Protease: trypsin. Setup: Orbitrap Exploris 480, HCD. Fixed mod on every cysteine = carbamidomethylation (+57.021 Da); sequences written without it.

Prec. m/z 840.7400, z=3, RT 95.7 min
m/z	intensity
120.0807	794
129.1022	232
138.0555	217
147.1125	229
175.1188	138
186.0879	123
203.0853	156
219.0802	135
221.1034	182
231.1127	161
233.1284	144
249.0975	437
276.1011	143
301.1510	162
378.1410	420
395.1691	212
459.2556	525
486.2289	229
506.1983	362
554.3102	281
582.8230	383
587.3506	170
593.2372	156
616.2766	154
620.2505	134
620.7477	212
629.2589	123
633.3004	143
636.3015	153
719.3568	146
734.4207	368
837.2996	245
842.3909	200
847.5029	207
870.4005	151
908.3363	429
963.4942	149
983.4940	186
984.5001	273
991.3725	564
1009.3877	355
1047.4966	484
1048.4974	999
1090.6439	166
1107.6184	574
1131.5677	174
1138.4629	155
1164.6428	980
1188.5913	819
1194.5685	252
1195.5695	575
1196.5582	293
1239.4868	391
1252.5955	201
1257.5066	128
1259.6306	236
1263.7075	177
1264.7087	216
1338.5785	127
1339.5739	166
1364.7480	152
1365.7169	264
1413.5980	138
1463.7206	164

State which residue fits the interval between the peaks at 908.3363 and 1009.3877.
The distance between the peaks is 101.0514, which fits the residue mass of threonine (T), 101.0477.

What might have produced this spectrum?
(pyro)-QHEQSEDATFTVGPYLFKPSQK
Est. probability: 99%

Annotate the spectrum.
120.0807 imm F
129.1022 y1-H2O
147.1125 y1
221.1034 a2
249.0975 b2
378.1410 b3
395.1691 internal-HEQ
459.2556 y4
506.1983 b4
554.3102 y9++
582.8230 y10++
587.3506 y5
593.2372 b5
620.2505 b11-H2O++
620.7477 b11-NH3++
629.2589 b11++
734.4207 y6
837.2996 b7
847.5029 y7
908.3363 b8
991.3725 b9-H2O
1009.3877 b9
1107.6184 y9
1164.6428 y10
1239.4868 b11-H2O
1257.5066 b11
1263.7075 y11
1264.7087 y11 M+1
1364.7480 y12
1413.5980 b13
Probable co-eluting peptide: GQSNVFPMTPDLAM(ox)R/2 at m/z 840.39, with y1 175.1188, b2 186.0879, b5 486.2289, b6 633.3004, y9 1047.4966, y10 1194.5685